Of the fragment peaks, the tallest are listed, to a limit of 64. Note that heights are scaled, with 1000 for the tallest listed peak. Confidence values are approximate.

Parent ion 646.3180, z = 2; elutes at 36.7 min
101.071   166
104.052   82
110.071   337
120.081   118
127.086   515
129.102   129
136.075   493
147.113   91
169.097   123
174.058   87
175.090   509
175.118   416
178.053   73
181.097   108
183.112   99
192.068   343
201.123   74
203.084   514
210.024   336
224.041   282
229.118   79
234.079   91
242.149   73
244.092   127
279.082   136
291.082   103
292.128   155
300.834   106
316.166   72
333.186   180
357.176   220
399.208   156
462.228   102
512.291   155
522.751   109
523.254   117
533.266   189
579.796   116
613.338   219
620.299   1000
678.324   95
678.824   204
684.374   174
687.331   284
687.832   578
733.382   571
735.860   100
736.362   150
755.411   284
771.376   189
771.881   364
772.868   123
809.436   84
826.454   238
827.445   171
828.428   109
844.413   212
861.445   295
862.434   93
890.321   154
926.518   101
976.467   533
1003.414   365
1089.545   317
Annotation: 175.12 = y(1) +R, 333.19 = y(3) +TG, 462.23 = y(4) +E, 533.27 = y(5) +A, 620.30 = y(6) +S, 733.38 = y(7) +L, 861.45 = y(8) +Q, 976.47 = y(9) +D, 1089.55 = y(10) +L, 203.08 = b(2) +AM, 316.17 = b(3) +L, 844.41 = y(8)-NH3, 175.09 = a(2), 357.18 = LDQ internal, 101.07 = immonium Q, 104.05 = immonium M
Interpretation: AMLDQLSAETGR
Est. probability: 99%
Modifications: none
Formula: C52H90N16O20S
Calculated monoisotopic mass: 1290.6238 Da
Error: -1.8 ppm
Cleavages seen: 9 of 11
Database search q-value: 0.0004
Precursor neutral mass: 1290.621 Da
Order not fixed by the main ion series: A1-M2, T10-G11

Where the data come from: Protein digestion was performed with trypsin. Which instrument? Q Exactive HF.